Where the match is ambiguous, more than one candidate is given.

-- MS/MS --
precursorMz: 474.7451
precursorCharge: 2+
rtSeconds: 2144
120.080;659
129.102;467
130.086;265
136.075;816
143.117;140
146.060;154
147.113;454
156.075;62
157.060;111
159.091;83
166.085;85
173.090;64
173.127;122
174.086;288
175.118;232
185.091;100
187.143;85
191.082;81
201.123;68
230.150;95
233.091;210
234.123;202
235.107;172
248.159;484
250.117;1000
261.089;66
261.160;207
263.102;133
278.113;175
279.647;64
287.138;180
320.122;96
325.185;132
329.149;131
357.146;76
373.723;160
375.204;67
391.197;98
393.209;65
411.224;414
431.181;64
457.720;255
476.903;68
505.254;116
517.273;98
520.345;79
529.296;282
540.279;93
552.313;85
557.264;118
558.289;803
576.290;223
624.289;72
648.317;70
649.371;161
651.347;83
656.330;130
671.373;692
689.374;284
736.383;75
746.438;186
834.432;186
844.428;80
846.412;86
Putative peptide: NYLFYTK
Conf.: 99%
Modifications: none
Monoisotopic mass: 947.4753 Da
Backbone bonds with an ion: 6 of 6
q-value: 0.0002
From protein: SH2 domain-containing protein (rde-2, Q19672)
Protein's organism: Caenorhabditis elegans
Precursor neutral mass: 947.476 Da
Ion assignments: immonium F 120.08; y1-H2O 129.10; y1-NH3 130.09; immonium Y 136.08; y1 147.11; y2-H2O 230.15; y2 248.16; a2 250.12; b2-NH3 261.09; int LF 261.16; b2 278.11; y4 2+ 279.65; b3 391.20; y3-H2O 393.21; y3 411.22; y4-H2O 540.28; y4 558.29; y5 671.37; y6 834.43

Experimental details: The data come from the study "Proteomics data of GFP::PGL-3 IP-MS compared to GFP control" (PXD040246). The sample is from Caenorhabditis elegans. Conditions of this sample: material: embryos; treatment: heat stress (26 °C); extract: GFP-Trap immunoprecipitation. Proteins were cut into peptides with trypsin. Acquisition: HCD on Orbitrap Exploris 480.